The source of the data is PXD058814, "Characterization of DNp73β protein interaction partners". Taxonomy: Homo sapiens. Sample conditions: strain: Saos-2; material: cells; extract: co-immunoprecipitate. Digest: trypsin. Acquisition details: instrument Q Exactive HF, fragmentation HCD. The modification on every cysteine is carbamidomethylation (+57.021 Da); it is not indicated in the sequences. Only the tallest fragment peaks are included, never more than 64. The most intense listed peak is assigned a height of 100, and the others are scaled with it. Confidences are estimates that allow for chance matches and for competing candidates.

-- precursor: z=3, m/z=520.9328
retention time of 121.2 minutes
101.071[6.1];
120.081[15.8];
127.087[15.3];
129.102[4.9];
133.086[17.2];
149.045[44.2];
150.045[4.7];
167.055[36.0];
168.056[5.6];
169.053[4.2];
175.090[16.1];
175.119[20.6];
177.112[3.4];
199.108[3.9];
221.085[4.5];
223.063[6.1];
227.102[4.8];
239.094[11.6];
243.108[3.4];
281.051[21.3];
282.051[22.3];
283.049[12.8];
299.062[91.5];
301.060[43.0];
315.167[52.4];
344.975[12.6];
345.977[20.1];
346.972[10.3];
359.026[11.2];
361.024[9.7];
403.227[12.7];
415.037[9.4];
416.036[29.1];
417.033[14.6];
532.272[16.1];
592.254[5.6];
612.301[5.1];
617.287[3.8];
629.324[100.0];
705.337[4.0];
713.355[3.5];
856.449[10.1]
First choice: AMQNFLNLPEVER
Confidence in the match: 99%
PTMs: none
Elemental formula: C68H109N19O21S
Theoretical neutral mass: 1559.7766 Da
Matched intensity: 35%
From protein: DNA-binding protein SATB2 (SATB2, Q9UPW6)
Residues: 417-429
Marked peaks:
* 175.119 = y1
* 403.227 = y3
* 532.272 = y4
* 629.324 = y5
* 315.167 = y5(2+)
* 856.449 = y7
* 592.254 = b5
* 705.337 = b6
* 612.301 = y5-NH3
* 175.090 = a2
* 101.071 = imm. Q
* 120.081 = imm. F